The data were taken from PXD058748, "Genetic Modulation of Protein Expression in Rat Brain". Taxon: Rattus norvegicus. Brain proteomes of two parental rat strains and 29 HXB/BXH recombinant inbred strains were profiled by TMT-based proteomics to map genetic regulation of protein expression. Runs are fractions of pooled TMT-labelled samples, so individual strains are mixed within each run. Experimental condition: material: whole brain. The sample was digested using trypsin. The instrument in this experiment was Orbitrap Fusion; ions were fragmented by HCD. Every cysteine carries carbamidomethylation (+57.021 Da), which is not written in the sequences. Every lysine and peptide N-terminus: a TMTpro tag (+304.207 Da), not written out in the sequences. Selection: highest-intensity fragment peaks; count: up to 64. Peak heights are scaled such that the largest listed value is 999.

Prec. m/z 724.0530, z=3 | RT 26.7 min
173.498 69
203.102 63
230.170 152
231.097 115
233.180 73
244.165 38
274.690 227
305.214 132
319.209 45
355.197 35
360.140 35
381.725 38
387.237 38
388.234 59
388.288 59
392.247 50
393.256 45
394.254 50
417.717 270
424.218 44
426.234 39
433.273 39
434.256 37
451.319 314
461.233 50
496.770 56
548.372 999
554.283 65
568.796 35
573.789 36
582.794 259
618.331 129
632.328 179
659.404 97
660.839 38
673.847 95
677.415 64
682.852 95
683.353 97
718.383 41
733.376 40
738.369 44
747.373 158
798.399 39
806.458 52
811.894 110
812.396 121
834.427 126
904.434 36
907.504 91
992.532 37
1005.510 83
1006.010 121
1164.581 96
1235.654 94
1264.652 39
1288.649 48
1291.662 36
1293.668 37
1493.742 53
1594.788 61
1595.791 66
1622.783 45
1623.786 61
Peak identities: 451.319 y1 +K, 548.372 y2 +P, 274.690 y2²⁺, 677.415 y3 +E, 806.458 y4 +E, 907.504 y5 +T, 434.256 b1 +E, 834.427 b4 +RED, 417.717 b4²⁺, 461.233 b5²⁺ +S, 554.283 b7²⁺ +VS, 1164.581 b8 +G, 582.794 b8²⁺, 632.328 b9²⁺ +V, 682.852 b10²⁺ +T, 1493.742 b11 +E, 747.373 b11²⁺, 1622.783 b12 +E, 811.894 b12²⁺, 659.404 y3-H2O, 904.434 b5-NH3, 573.789 b8-H2O²⁺, 673.847 b10-H2O²⁺, 738.369 b11-H2O²⁺, 1594.788 a12, 718.383 prec-NH3³⁺, 203.102 internal-TE-CO, 231.097 internal-TE, 360.140 internal-TEE, 305.214 whole tag, 683.353 b10²⁺+i, 812.396 b12²⁺+i, 1595.791 a12+i, 1623.786 b12+i
Peptide: EREDSVSGVTEEPK (almost certain, 99%)
Modifications: only the fixed ones | Theoretical neutral mass: 2169.1410 Da | Matched intensity: 72% | Cleavages seen: 10 of 13 | Precursor neutral mass: 2169.137 Da